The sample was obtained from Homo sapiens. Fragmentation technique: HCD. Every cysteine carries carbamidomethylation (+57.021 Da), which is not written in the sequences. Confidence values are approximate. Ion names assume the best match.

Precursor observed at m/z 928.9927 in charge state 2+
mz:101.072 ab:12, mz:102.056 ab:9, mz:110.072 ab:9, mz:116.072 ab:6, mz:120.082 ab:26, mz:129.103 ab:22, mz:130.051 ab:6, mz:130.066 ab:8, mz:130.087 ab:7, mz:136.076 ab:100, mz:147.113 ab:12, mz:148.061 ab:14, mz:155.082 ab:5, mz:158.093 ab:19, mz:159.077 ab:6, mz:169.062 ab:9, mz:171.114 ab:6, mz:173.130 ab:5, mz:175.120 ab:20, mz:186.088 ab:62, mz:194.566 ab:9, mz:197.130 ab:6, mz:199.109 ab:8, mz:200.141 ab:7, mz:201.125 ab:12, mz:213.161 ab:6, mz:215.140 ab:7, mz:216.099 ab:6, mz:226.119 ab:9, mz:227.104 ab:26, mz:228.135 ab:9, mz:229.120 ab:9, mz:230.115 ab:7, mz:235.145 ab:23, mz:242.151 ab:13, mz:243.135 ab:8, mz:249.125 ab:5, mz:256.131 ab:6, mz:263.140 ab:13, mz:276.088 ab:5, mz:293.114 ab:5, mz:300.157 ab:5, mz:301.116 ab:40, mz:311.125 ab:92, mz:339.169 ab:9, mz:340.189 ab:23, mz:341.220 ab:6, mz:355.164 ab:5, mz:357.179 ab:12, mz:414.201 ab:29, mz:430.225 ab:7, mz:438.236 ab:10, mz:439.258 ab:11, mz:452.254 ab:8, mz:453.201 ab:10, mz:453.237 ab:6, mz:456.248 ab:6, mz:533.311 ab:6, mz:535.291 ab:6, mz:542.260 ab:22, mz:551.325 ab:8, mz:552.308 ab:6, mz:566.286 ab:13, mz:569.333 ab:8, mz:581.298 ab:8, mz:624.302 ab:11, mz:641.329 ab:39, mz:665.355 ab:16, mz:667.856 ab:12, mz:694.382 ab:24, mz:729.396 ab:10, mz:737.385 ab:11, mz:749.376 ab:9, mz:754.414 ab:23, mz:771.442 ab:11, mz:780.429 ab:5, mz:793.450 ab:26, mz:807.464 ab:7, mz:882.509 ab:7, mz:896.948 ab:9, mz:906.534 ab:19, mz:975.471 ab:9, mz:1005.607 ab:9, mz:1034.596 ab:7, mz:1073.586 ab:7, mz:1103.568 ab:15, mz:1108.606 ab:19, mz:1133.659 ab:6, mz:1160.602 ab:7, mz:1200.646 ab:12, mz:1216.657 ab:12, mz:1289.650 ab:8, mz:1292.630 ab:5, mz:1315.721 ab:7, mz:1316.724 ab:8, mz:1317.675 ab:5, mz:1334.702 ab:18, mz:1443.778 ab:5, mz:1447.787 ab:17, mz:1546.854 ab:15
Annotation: 148.061 -> y1 +E, 311.125 -> y2 +Y, 749.376 -> y6, 975.471 -> y8 +PE, 1103.568 -> y9 +K, 1216.657 -> y10 +L, 1315.721 -> y11 +V, 1443.778 -> y12 +Q, 186.088 -> b2 +NA, 301.116 -> b3 +D, 414.201 -> b4 +L, 542.260 -> b5 +Q, 641.329 -> b6 +V, 754.414 -> b7 +L, 882.509 -> b8 +K, 1108.606 -> b10 +PE, 1334.702 -> b12 +PE, 667.856 -> b12^2, 1447.787 -> b13 +L, 1546.854 -> b14 +V, 130.051 -> y1-H2O, 293.114 -> y2-H2O, 169.062 -> b2-NH3, 624.302 -> b6-NH3, 737.385 -> b7-NH3, 1317.675 -> b12-NH3, 158.093 -> a2, 199.109 -> int(PE-CO), 200.141 -> int(QV-CO), 201.125 -> int(DL-CO), 213.161 -> int(VL), 215.140 -> int(EL-CO), 227.104 -> int(PE), 228.135 -> int(QV), 229.120 -> int(DL), 235.145 -> int(VY-CO), 242.151 -> int(LQ), 243.135 -> int(EL), 263.140 -> int(VY), 300.157 -> int(ADL), 340.189 -> int(PEL), 341.220 -> int(LQV), 357.179 -> int(DLQ), 439.258 -> int(PELV), 452.254 -> int(KPEP), 453.201 -> int(PEPE), 456.248 -> int(DLQV), 566.286 -> int(PEPEL), 665.355 -> int(PEPELV), 101.072 -> Q immonium, 102.056 -> E immonium, 136.076 -> Y immonium, 1316.724 -> y11 13C
Candidate peptides: {"NADLQVLKPEPELVYE": 0.99}
PTMs: none; Molecular formula: C84H133N19O28; Precursor mass error: +7.6 ppm; Matched intensity: 68%; Precursor neutral mass: 1855.971 Da; Order not shown by the fragments: N1-A2, P9-E10, P11-E12